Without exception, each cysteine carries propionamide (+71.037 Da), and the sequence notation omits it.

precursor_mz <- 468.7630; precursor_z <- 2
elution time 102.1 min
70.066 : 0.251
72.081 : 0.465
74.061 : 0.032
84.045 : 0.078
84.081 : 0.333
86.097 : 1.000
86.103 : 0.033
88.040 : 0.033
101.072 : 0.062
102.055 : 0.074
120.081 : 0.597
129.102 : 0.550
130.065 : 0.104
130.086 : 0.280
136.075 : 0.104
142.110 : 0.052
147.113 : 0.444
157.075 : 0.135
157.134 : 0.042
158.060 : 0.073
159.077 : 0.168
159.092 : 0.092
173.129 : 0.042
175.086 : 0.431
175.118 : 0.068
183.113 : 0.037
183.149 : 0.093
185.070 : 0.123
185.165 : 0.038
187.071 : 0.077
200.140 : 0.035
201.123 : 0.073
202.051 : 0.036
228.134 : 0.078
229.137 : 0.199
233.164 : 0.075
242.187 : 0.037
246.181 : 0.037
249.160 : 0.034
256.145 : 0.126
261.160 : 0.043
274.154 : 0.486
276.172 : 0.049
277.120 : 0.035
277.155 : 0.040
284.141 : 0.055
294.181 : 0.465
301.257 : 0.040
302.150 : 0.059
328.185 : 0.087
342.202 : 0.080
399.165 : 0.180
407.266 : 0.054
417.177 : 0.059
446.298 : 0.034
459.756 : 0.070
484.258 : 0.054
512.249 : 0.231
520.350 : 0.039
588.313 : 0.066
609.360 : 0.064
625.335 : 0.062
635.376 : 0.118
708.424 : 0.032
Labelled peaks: {"72.081": "immonium V", "84.081": "immonium K-NH3", "86.097": "immonium L/I", "88.040": "immonium D", "120.081": "immonium F", "129.102": "y1-H2O", "130.086": "y1-NH3", "147.113": "y1", "159.092": "immonium W", "175.086": "a1", "233.164": "internal IF-CO", "261.160": "internal IF", "274.154": "a2", "276.172": "y2-H2O", "277.155": "y2-NH3", "284.141": "b2-H2O", "294.181": "y2", "302.150": "b2", "328.185": "internal VDL", "342.202": "internal DLI", "399.165": "b3-H2O", "407.266": "y3", "417.177": "b3", "459.756": "precursor-H2O 2+", "512.249": "b4-H2O", "520.350": "y4", "625.335": "b5-H2O", "635.376": "y5"}
Peptide: W(ox)VDLIFK (prob. 75%)

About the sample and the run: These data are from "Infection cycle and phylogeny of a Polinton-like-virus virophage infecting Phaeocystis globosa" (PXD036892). The sample: method: Q Exactive HF. Peptides were generated by digestion with trypsin. Dissociation method: HCD.